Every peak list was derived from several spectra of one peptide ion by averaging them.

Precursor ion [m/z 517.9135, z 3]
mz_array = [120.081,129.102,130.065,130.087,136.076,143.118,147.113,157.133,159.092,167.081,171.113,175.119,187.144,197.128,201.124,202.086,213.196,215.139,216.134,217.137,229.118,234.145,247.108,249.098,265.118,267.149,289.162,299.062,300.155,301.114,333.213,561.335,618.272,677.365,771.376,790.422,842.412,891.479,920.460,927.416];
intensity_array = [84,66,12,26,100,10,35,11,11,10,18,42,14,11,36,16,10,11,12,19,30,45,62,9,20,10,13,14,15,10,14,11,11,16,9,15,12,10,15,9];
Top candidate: EYSGSHWC(+57.02)VLVSK (confidence 0.90)
Elemental formula: C69H102N18O21S | Source protein: Uncharacterized protein YidR (yidR, P31455) | Position in protein: 189-201 | Order not fixed by the main ion series: E1-H6, W7-L10
Fragment ions:
imm. Y	136.076
y1-H2O	129.102
y2	234.145
y1	147.113
y1-NH3	130.087
a2	265.118
y3	333.213
y2-H2O	216.134
imm. W	159.092
y4-NH3++	215.139
y7	891.479

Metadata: Taxonomy: Escherichia coli. Fragmentation type: HCD.